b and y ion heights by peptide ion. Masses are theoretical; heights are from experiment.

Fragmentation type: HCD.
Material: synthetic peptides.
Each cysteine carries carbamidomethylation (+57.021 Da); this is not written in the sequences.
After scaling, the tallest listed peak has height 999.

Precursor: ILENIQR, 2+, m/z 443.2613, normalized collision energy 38
BEGIN PEAKS
| 175.119 | 310 | y1
| 227.175 | 120 | b2
| 303.178 | 120 | y2
| 416.262 | 80 | y3
| 530.305 | 370 | y4
| 659.347 | 999 | y5
| 772.431 | 579 | y6
END PEAKS

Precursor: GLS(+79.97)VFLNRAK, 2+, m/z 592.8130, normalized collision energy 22
BEGIN PEAKS
| 147.113 | 230 | y1
| 171.113 | 60 | b2
| 218.150 | 150 | y2
| 338.111 | 340 | b3
| 374.251 | 150 | y3
| 424.261 | 340 | y7^2+
| 437.180 | 70 | b4
| 488.294 | 320 | y4
| 507.760 | 799 | y8^2+
| 601.378 | 519 | y5
| 748.446 | 999 | y6
| 847.515 | 300 | y7
| 967.476 | 130 | b8
| 1014.513 | 90 | y8
| 1038.513 | 180 | b9
END PEAKS

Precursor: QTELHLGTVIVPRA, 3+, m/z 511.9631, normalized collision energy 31
BEGIN PEAKS
| 172.108 | 20 | y3^2+
| 221.642 | 20 | y4^2+
| 230.114 | 20 | b2
| 343.209 | 719 | y3
| 440.730 | 20 | b8^2+
| 442.277 | 659 | y4
| 531.825 | 100 | y10^2+
| 555.361 | 999 | y5
| 588.367 | 30 | y11^2+
| 609.299 | 30 | b5
| 652.888 | 20 | y12^2+
| 654.430 | 180 | y6
| 703.412 | 70 | y13^2+
| 755.477 | 140 | y7
| 779.405 | 10 | b7
| 812.499 | 430 | y8
| 880.452 | 20 | b8
| 925.583 | 120 | y9
END PEAKS

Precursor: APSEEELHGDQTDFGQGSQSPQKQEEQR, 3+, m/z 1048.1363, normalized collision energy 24
BEGIN PEAKS
| 169.097 | 29 | b2
| 175.119 | 59 | y1
| 303.178 | 235 | y2
| 385.172 | 59 | b4
| 432.220 | 59 | y3
| 514.214 | 88 | b5
| 521.767 | 147 | y8^2+
| 561.263 | 59 | y4
| 565.283 | 118 | y9^2+
| 629.313 | 59 | y10^2+
| 643.257 | 147 | b6
| 672.829 | 59 | y11^2+
| 689.321 | 118 | y5
| 701.339 | 176 | y12^2+
| 705.294 | 29 | b13^2+
| 756.341 | 235 | b7
| 765.369 | 59 | y13^2+
| 793.880 | 176 | y14^2+
| 817.416 | 59 | y6
| 867.414 | 999 | y15^2+
| 871.369 | 29 | b16^2+
| 893.400 | 470 | b8
| 924.927 | 118 | y16^2+
| 950.421 | 59 | b9
| 975.451 | 88 | y17^2+
| 1007.425 | 88 | b19^2+
| 1039.480 | 441 | y18^2+
| 1050.941 | 147 | b20^2+
| 1065.448 | 206 | b10
| 1096.994 | 147 | y19^2+
| 1125.505 | 852 | y20^2+
| 1129.560 | 118 | y9
| 1193.507 | 59 | b11
| 1194.034 | 676 | y21^2+
| 1227.544 | 59 | b23^2+
| 1250.576 | 206 | y22^2+
| 1315.097 | 147 | y23^2+
| 1356.094 | 59 | b25^2+
| 1379.619 | 88 | y24^2+
| 1401.672 | 29 | y12
| 1409.582 | 264 | b13
| 1420.616 | 147 | b26^2+
| 1484.645 | 59 | b27^2+
| 1487.656 | 118 | y26^2+
| 1556.650 | 29 | b14
| 1741.730 | 29 | b16
END PEAKS

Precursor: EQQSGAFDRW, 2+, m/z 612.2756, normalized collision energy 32
BEGIN PEAKS
| 205.097 | 170 | y1
| 258.108 | 160 | b2
| 361.198 | 260 | y2
| 386.167 | 40 | b3
| 473.199 | 20 | b4
| 476.225 | 210 | y3
| 623.294 | 500 | y4
| 694.331 | 230 | y5
| 751.352 | 719 | y6
| 838.384 | 999 | y7
| 966.443 | 639 | y8
END PEAKS

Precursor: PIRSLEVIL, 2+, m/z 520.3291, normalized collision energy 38
BEGIN PEAKS
| 132.102 | 90 | y1
| 245.186 | 70 | y2
| 284.184 | 20 | b5^2+
| 348.706 | 120 | b6^2+
| 367.245 | 20 | b3
| 398.240 | 30 | b7^2+
| 454.277 | 20 | b4
| 567.361 | 40 | b5
| 696.404 | 999 | b6
| 795.472 | 539 | b7
| 908.556 | 50 | b8
END PEAKS

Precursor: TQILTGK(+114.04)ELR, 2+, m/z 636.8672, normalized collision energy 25
BEGIN PEAKS
| 175.119 | 170 | y1
| 230.114 | 999 | b2
| 288.203 | 60 | y2
| 343.198 | 490 | b3
| 409.230 | 20 | y6^2+
| 417.246 | 30 | y3
| 456.282 | 120 | b4
| 522.314 | 150 | y8^2+
| 557.329 | 60 | b5
| 586.343 | 30 | y9^2+
| 614.351 | 60 | b6
| 659.383 | 50 | y4
| 716.405 | 410 | y5
| 817.453 | 809 | y6
| 930.537 | 839 | y7
| 1043.621 | 889 | y8
| 1098.615 | 70 | b9
END PEAKS

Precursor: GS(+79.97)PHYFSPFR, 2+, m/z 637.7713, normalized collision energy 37
BEGIN PEAKS
| 175.119 | 190 | y1
| 419.240 | 110 | y3
| 477.235 | 80 | y7^2+
| 506.272 | 220 | y4
| 525.761 | 40 | y8^2+
| 653.341 | 579 | y5
| 816.404 | 999 | y6
| 953.463 | 679 | y7
| 1050.516 | 10 | y8
END PEAKS

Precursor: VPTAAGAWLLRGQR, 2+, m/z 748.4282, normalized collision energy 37
BEGIN PEAKS
| 175.119 | 400 | y1
| 197.128 | 220 | b2
| 298.176 | 110 | b3
| 360.199 | 190 | y3
| 369.213 | 100 | b4
| 440.250 | 110 | b5
| 464.777 | 40 | y7^2+
| 528.807 | 40 | y9^2+
| 564.325 | 40 | y10^2+
| 568.309 | 40 | b7
| 599.844 | 70 | y11^2+
| 650.368 | 80 | y12^2+
| 698.894 | 999 | y13^2+
| 742.468 | 40 | y6
| 928.548 | 60 | y7
| 1056.606 | 100 | y9
| 1127.643 | 90 | y10
| 1198.680 | 60 | y11
| 1299.728 | 110 | y12
| 1321.738 | 100 | b13
END PEAKS

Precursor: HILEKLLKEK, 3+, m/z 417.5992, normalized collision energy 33
BEGIN PEAKS
| 147.113 | 370 | y1
| 251.150 | 999 | b2
| 259.171 | 30 | y4^2+
| 276.155 | 529 | y2
| 311.190 | 20 | b5^2+
| 315.713 | 70 | y5^2+
| 364.234 | 430 | b3
| 367.732 | 210 | b6^2+
| 379.760 | 40 | y6^2+
| 404.250 | 529 | y3
| 424.274 | 30 | b7^2+
| 444.282 | 30 | y7^2+
| 488.321 | 30 | b8^2+
| 493.277 | 480 | b4
| 500.824 | 140 | y8^2+
| 517.334 | 829 | y4
| 552.842 | 20 | b9^2+
| 557.366 | 50 | y9^2+
| 621.372 | 220 | b5
| 630.419 | 430 | y5
| 734.456 | 80 | b6
| 758.513 | 150 | y6
| 847.540 | 40 | b7
| 887.556 | 90 | y7
| 1000.640 | 40 | y8
END PEAKS